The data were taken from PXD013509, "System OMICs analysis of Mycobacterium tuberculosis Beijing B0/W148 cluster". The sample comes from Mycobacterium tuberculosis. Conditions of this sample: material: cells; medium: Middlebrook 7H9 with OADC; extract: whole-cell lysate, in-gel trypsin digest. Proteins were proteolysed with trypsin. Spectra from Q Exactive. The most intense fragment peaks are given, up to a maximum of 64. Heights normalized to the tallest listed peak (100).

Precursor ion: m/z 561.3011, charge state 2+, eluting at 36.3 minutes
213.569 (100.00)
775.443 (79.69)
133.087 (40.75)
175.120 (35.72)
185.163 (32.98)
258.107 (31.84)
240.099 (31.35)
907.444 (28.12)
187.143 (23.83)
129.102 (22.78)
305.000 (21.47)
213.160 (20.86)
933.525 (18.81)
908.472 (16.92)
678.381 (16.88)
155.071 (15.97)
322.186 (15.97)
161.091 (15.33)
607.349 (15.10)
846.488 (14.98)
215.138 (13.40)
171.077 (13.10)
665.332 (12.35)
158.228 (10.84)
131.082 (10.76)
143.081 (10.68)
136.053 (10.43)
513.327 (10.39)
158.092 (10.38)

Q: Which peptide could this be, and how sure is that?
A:
1. TSSAPAATLFR 0.99

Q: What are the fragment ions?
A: 775.44 y(7), 175.12 y(1), 258.11 b(3)-H2O, 933.53 y(9), 678.38 y(6), 322.19 y(2), 161.09 a(2), 607.35 y(5), 846.49 y(8), 171.08 b(2)-H2O, 158.09 y(1)-NH3

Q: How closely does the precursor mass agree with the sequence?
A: Error in ppm: 0.0 (calculated m/z 561.3011).

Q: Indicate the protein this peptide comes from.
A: Polyketide cyclase / dehydrase and lipid transport (CAB90_02142, A0A2I7W7Z0), residues 13 to 23 (shared; other genes: 1).

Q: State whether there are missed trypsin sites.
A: It has none.

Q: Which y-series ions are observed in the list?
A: y1, y2, y5, y6, y7, y8 and y9.